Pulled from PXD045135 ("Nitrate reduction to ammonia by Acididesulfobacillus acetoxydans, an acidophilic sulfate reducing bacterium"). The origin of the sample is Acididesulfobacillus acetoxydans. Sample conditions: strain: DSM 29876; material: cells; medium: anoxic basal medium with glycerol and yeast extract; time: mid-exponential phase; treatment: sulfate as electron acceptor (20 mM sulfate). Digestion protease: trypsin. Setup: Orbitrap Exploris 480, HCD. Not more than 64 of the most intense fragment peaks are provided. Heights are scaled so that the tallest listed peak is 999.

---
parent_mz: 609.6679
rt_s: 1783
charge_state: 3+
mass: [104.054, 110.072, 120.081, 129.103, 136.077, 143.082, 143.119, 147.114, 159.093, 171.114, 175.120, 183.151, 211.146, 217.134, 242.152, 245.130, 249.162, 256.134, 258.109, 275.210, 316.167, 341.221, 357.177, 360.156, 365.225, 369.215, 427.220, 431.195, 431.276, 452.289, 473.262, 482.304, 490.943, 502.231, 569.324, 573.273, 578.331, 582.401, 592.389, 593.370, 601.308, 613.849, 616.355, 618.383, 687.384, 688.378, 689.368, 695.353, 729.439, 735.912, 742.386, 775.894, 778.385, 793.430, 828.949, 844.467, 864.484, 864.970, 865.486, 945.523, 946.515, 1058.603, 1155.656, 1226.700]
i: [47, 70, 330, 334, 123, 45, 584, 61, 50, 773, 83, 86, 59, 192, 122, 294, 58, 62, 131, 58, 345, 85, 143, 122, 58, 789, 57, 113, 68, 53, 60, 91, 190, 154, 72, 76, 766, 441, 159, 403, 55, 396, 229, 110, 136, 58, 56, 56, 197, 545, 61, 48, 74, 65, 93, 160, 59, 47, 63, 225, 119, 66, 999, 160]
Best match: VAADPFAPLTDLGQGAKR
Estimated confidence: very high
Alternatives: nothing close
Formula: C81H131N23O25; Calculated monoisotopic mass: 1825.9686 Da; Precursor mass error: +7.2 ppm; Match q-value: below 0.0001; Taxon: Acididesulfobacillus acetoxydans; Precursor neutral mass: 1825.982 Da
Ion assignments:
| m/z | ion |
|---|---|
| 175.120 | y1 |
| 431.276 | y4 |
| 616.355 | y6 |
| 729.439 | y7 |
| 365.225 | y7^2 |
| 844.467 | y8 |
| 945.523 | y9 |
| 473.262 | y9^2 |
| 1058.603 | y10 |
| 1155.656 | y11 |
| 578.331 | y11^2 |
| 1226.700 | y12 |
| 613.849 | y12^2 |
| 687.384 | y13^2 |
| 735.912 | y14^2 |
| 793.430 | y15^2 |
| 828.949 | y16^2 |
| 171.114 | b2 |
| 242.152 | b3 |
| 357.177 | b4 |
| 601.308 | b6 |
| 569.324 | y11-H2O^2 |
| 143.119 | a2 |
| 143.082 | AA internal |
| 183.151 | PL-CO internal |
| 211.146 | PL internal |
| 217.134 | PF-CO internal |
| 245.130 | PF internal |
| 258.109 | AAD internal |
| 316.167 | PFA internal |
| 360.156 | DPF internal |
| 427.220 | PLTD internal |
| 431.195 | ADPF internal |
| 120.081 | immonium F |